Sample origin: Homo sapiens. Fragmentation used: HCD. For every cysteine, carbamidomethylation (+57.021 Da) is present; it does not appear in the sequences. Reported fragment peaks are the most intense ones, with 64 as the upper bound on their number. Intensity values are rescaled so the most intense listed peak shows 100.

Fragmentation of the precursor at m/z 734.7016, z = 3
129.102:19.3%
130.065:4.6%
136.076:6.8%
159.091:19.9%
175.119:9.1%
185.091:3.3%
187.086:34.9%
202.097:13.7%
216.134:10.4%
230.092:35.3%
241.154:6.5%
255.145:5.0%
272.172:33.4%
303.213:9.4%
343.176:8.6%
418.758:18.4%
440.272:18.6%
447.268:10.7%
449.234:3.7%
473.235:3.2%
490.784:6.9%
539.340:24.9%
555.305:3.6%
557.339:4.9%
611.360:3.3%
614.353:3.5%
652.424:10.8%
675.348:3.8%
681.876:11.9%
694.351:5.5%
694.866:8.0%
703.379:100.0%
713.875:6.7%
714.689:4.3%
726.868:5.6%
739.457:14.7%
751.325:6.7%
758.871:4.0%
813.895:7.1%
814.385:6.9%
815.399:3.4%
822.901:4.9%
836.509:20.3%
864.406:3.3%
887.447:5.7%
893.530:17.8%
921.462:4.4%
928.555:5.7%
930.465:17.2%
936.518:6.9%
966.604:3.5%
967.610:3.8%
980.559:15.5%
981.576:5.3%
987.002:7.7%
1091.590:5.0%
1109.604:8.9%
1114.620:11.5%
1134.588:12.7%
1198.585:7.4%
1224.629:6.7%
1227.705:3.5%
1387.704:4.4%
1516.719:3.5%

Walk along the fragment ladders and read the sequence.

The precursor has m/z 734.7016 and charge 3+, which gives a neutral mass of 2201.083 Da.

y series read C-terminus first; origin at water plus a proton (19.018):
y2 303.213: +284.195 = a gap that could be K + R
y3 440.272: +137.059 = H
y4 539.340: +99.068 = V
y5 652.424: +113.084 = L/I
y6 739.457: +87.033 = S
y7 836.509: +97.052 = P
y8 893.530: +57.021 = G
y9 980.559: +87.029 = S
y10 1109.604: +129.045 = E
y11 1224.629: +115.025 = D
y12 1387.704: +163.075 = Y
From the last y ion up to MH+: 814.39 = a stretch that the mass alone does not identify

b ladder, read from the N-terminal end, beginning with a proton (1.007):
b? 230.092: +229.085 = a gap that could be D + N
b? 343.176: +113.084 = L/I
b? 815.399: +472.223 = a stretch that the mass alone does not identify

These steps get as far as <229.085>L<472.223>YDESGPSLVH<284.195>, leaving the gaps open. Each L may be isoleucine.

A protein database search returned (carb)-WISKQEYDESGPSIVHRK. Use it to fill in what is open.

229.085: (carb)-W, 229.085 by calculation
472.223: SKQE, 472.228 by calculation
284.195: RK, 284.196 by calculation
Calculated mass 2201.087 Da; observed 2201.083 Da.

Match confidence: 99%
Ions assigned: {"y2+": 303.213, "y3+": 440.272, "y4+": 539.340, "y5+": 652.424, "y6+": 739.457, "y7+": 836.509, "y7++": 418.758, "y8+": 893.530, "y8++": 447.268, "y9+": 980.559, "y9++": 490.784, "y10+": 1109.604, "y10++": 555.305, "y11+": 1224.629, "y12+": 1387.704, "y12++": 694.351, "y13++": 758.871, "y14++": 822.901, "y16++": 930.465, "y17++": 987.002, "b1+": 230.092, "b2+": 343.176, "b6+": 815.399, "y1-H2O+": 129.102, "y10-H2O+": 1091.590, "y14-H2O++": 813.895, "y14-NH3++": 814.385, "y16-H2O++": 921.462, "a1+": 202.097, "internal PS": 185.091, "internal SK": 216.134, "internal SKQE": 473.235, "immonium Y": 136.076, "immonium W": 159.091}